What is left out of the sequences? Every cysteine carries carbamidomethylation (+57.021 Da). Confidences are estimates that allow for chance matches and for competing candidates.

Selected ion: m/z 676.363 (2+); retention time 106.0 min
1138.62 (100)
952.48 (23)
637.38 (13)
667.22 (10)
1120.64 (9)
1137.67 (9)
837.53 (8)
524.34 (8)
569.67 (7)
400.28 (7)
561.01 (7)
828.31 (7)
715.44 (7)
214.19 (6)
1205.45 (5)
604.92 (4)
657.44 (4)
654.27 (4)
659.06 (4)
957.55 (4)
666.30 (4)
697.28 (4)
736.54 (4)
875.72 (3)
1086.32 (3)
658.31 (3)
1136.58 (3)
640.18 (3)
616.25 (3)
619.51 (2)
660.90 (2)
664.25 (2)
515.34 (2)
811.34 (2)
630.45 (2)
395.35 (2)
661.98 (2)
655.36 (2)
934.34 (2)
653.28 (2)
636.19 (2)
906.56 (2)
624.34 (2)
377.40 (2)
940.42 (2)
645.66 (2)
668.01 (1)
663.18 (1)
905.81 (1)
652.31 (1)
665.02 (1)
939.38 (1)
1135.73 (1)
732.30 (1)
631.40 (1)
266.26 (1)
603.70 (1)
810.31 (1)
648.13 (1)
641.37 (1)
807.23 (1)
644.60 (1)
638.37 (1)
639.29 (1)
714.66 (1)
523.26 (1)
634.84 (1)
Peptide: NVWDTVIEELK[+6.0201]
How sure: firm
Modifications: a heavy SILAC label on K11
Molecular formula: C55[13C]6H96N14O20
Calculated mass: 1350.7127 Da
Share of listed intensity explained: 65%
Bonds covered: 7 of 10
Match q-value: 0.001
Source protein: Suppressor of yeast profilin deletion (SYP1, P25623)
Taxon: Saccharomyces cerevisiae
Neutral mass: 1350.711 Da
Identified fragments: 1138.62 [y9], 952.48 [y8], 637.38 [y5], 667.22 [parent-H2O++], 1120.64 [y9-H2O], 837.53 [y7], 524.34 [y4], 400.28 [b3], 828.31 [b7], 715.44 [b6], 214.19 [b2], 957.55 [b8], 697.28 [b6-H2O], 736.54 [y6], 616.25 [b5], 515.34 [b4], 811.34 [b7-NH3], 638.37 [y5 13C]

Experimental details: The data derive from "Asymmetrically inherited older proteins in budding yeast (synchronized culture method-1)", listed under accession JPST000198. Source organism: Saccharomyces cerevisiae. Sample conditions: material: daughter cells; treatment: alpha-factor synchronization; time: one cell cycle after G1 release; fraction: fraction 3. Digestion was done with trypsin. Recorded on LTQ Orbitrap. Fragment tolerance: 0.5 m/z.